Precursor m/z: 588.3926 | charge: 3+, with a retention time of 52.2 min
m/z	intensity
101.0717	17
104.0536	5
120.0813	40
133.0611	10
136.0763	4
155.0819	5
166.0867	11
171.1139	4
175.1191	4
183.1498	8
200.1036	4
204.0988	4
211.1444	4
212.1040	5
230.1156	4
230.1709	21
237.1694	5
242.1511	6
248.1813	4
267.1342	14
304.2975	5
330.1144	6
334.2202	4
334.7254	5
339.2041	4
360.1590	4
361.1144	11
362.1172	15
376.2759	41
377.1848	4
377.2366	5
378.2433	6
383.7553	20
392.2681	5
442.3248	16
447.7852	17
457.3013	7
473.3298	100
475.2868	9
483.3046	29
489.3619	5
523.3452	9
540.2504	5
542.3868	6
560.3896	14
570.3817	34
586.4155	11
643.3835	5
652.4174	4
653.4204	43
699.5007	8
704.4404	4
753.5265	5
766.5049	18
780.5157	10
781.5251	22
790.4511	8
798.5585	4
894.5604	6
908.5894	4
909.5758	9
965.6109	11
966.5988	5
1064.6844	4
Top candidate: (tmt)-VLPNIQAVLLPK(tmt), high
PTMs: a TMT 6/10/11-plex tag on the N-terminus and a TMT 6/10/11-plex tag on K12
Molecular formula: C78[13C]8H149N17[15N]2O19
Calculated mass: 1762.1486 Da
Precursor error: +4.2 ppm
Matched intensity: 41%
Backbone bonds with an ion: 9 of 11
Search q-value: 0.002
Specificity: one end was not made by the enzyme
Residues the ladder does not order: V1-L2, P3-N4
Peak identities: y1 at 376.2759 | y2 at 473.3298 | y2²⁺ at 237.1694 | y3 at 586.4155 | y4 at 699.5007 | y5 at 798.5585 | b2 at 442.3248 | b4 at 653.4204 | b5 at 766.5049 | b6 at 894.5604 | b7 at 965.6109 | b8 at 1064.6844 | immonium Q at 101.0717 | intact tag at 230.1709

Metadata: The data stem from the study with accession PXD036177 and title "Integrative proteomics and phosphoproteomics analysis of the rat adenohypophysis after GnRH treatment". The sample is from Rattus norvegicus. The sample: material: adenohypophysis; multiplexed conditions: negative control and GnRH (gonadorelin) treated. The protein sample was treated with trypsin for digestion. MS/MS on Q Exactive HF, fragmentation by HCD.